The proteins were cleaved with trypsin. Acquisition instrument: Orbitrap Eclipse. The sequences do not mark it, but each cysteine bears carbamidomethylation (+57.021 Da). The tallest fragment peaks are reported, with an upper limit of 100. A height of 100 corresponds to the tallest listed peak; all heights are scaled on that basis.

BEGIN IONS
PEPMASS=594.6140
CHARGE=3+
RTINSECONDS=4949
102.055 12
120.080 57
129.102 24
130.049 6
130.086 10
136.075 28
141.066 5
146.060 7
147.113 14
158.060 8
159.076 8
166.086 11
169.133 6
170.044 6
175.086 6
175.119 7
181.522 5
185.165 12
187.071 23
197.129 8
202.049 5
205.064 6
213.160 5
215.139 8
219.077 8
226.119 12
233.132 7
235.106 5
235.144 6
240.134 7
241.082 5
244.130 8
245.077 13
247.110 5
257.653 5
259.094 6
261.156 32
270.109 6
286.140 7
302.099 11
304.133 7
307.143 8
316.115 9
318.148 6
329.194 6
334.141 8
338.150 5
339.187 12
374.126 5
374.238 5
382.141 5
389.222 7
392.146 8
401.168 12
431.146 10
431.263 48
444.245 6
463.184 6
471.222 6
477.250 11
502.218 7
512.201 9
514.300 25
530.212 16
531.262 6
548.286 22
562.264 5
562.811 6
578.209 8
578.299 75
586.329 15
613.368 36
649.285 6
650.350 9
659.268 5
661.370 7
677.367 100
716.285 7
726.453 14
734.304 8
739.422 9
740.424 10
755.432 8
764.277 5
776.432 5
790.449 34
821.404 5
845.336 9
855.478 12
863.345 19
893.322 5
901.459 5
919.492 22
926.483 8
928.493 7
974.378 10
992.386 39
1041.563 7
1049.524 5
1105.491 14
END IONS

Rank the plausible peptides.
VGEDEFGEEIVM(+15.99)GLNK 99%

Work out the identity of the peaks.
y6 = 677.367 | y5 = 578.299 | immonium F = 120.080 | y4 = 431.263 | b9 = 992.386 | y6-CH4SO = 613.368 | y7 = 790.449 | y2 = 261.156 | y5-CH4SO = 514.300 | a2 = 129.102 | int GE = 187.071 | y8 = 919.492 | b8 = 863.345 | b5 = 530.212 | y7-CH4SO = 726.453 | y1 = 147.113 | int ED = 245.077 | immonium E = 102.055 | int IV-CO = 185.165 | y6++ = 339.187 | b4 = 401.168 | int GED = 302.099 | y1-NH3 = 130.086 | b9-H2O = 974.378 | b8-H2O = 845.336 | b5-H2O = 512.201 | int GEE = 316.115 | y2-NH3 = 244.130 | b7 = 734.304 | int EFG = 334.141 | int DEF = 392.146 | int GE-CO = 159.076 | a5 = 502.218 | int VM(+15.99)G = 304.133 | b7-H2O = 716.285 | y10-CH4SO = 1041.563 | b3 = 286.140 | int M(+15.99)GL = 318.148 | int M(+15.99)G = 205.064 | int EFGE = 463.184 | int EE = 259.094 | b6-H2O = 659.268 | int IV = 213.160 | int EE-H2O = 241.082 | y3 = 374.238 | int VM(+15.99) = 247.110

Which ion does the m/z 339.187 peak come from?
The peak at m/z 339.187 comes from y6++, that is, the last 6 residues (VMGLNK), charge 2+.

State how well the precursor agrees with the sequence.
Calculated m/z: 594.6136; error: +0.7 ppm.

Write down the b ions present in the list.
b3, b4, b5, b7, b8 and b9.

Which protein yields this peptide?
Fructokinase-like 1 (KIW84_076637, A0A9D5A3R4, Pisum sativum), residues 164 to 179.